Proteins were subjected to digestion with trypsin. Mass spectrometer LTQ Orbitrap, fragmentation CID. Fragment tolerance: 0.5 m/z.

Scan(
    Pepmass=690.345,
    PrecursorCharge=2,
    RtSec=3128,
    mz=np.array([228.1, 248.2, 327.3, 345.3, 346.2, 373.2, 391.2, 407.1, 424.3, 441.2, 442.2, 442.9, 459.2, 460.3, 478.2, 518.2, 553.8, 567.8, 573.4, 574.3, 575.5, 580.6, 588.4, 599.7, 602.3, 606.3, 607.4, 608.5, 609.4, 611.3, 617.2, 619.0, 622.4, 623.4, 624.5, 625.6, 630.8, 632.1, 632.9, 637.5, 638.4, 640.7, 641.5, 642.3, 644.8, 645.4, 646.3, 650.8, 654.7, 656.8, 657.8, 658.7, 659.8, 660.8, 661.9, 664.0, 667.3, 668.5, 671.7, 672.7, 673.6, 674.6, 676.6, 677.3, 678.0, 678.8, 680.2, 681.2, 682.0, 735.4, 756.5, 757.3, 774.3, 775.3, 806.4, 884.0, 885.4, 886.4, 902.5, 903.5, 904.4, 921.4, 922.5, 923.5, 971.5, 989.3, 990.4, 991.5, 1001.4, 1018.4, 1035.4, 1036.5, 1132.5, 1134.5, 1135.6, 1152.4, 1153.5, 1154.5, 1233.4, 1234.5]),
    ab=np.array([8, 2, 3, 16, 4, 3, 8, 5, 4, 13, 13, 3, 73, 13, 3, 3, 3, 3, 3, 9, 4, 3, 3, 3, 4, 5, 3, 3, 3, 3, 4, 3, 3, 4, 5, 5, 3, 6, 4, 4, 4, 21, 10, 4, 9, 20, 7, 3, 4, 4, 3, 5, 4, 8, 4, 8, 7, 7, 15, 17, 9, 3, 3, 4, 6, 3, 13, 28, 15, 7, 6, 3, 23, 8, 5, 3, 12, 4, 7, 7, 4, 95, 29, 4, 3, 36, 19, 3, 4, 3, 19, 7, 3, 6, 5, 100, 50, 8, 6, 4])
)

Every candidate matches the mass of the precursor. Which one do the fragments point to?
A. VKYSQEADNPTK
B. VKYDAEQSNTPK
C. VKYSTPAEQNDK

Answer: A
Matched fragment ions of the b and y series: 22 for A, 13 for B and 11 for C.

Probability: 0.99
Ions assigned:
228.1: b2
248.2: y2
345.3: y3
373.2: b3-H2O
391.2: b3
441.2: y4-H2O
442.2: y4-NH3
459.2: y4
460.3: y4 isotope
478.2: b4
574.3: y5
606.3: b5
640.7: y11^2
645.4: y6
646.3: y6 isotope
681.2: precursor-H2O^2
735.4: b6
757.3: y7-NH3
774.3: y7
775.3: y7 isotope
806.4: b7
885.4: y8-NH3
886.4: y8-NH3 isotope
921.4: b8
922.5: b8 isotope
989.3: y9
990.4: y9 isotope
1018.4: b9-NH3
1035.4: b9
1036.5: b9 isotope
1132.5: b10
1134.5: y10-H2O
1135.6: y10-H2O isotope
1152.4: y10
1153.5: y10 isotope